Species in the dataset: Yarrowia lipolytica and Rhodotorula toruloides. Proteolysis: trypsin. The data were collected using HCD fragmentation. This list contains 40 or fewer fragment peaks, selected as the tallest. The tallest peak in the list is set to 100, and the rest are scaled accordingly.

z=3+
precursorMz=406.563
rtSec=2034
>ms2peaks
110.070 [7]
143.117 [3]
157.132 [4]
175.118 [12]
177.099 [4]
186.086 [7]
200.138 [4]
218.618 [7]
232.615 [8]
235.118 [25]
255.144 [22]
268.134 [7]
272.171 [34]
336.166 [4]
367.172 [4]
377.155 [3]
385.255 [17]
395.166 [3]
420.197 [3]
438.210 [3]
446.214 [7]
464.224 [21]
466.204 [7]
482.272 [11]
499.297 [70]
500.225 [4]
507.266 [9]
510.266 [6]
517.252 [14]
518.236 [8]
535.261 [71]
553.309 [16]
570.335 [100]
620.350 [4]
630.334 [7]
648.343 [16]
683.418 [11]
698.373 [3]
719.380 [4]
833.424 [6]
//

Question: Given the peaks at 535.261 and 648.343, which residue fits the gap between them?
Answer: The residue matching the gap of 113.082 is leucine or isoleucine (L/I), residue mass 113.084.

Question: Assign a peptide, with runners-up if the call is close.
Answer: {"PHTQALANLPR": "98%"}

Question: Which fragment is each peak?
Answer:
| m/z | ion |
|---|---|
| 110.070 | imm H |
| 175.118 | y1 |
| 186.086 | internal-AN |
| 232.615 | b4²⁺ |
| 235.118 | b2 |
| 255.144 | y2-NH3 |
| 268.134 | b5²⁺ |
| 272.171 | y2 |
| 336.166 | b3 |
| 367.172 | internal-HTQ |
| 385.255 | y3 |
| 438.210 | internal-HTQA |
| 446.214 | b4-H2O |
| 464.224 | b4 |
| 482.272 | y4-NH3 |
| 499.297 | y4 |
| 507.266 | a5 |
| 517.252 | b5-H2O |
| 518.236 | b5-NH3 |
| 535.261 | b5 |
| 553.309 | y5-NH3 |
| 570.335 | y5 |
| 620.350 | a6 |
| 630.334 | b6-H2O |
| 648.343 | b6 |
| 683.418 | y6 |
| 719.380 | b7 |
| 833.424 | b8 |

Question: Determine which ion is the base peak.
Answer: m/z 570.335 is y5: the last 5 residues (ANLPR), charge 1+.

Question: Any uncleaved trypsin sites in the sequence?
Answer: There are none.

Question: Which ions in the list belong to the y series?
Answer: y1, y2, y3, y4, y5 and y6.

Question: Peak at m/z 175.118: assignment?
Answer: That's y1 at m/z 175.118, in other words the last residue (R), charge 1+.